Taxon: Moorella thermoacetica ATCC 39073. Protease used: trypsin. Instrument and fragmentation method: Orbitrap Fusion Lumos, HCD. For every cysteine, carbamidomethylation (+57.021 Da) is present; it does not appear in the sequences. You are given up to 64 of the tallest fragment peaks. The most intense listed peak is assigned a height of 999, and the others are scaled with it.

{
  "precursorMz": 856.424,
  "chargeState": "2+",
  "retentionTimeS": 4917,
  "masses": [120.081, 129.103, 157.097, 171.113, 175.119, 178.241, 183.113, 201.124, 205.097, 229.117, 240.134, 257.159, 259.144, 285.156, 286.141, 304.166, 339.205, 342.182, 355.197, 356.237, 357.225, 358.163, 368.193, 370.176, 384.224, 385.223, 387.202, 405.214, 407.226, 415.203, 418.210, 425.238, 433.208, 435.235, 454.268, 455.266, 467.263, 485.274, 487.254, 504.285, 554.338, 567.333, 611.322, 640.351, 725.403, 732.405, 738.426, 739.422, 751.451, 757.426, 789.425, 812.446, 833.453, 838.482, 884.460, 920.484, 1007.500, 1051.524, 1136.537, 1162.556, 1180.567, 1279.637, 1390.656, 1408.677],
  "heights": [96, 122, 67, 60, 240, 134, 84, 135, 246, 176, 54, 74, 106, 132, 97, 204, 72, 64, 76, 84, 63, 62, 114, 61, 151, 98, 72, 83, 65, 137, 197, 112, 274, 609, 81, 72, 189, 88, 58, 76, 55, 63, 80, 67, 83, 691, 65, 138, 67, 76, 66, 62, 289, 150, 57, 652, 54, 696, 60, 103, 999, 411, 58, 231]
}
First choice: FGVEVEMSTPTVPYR
Posterior probability: 0.99
Close rivals: none
Modified residues: none | Elemental formula: C77H118N18O24S | Explained intensity: 66% | Backbone bonds with an ion: 10 of 14 | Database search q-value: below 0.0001 | Precursor neutral mass: 1710.833 Da | Order taken from the database: F1-G2, P10-V12, P13-Y14
Explained peaks: imm. F (120.081), internal GV-CO (129.103), internal GV (157.097), y1 (175.119), internal TV-H2O (183.113), internal TV (201.124), b2 (205.097), internal VE (229.117), internal GVE (286.141), b3 (304.166), internal EVE (358.163), a4 (405.214), y3-NH3 (418.210), b4 (433.208), y3 (435.235), y6 (732.405), y7 (833.453), y8 (920.484), y9 (1051.524), y10-H2O (1162.556), y10 (1180.567), y11 (1279.637), y12 (1408.677)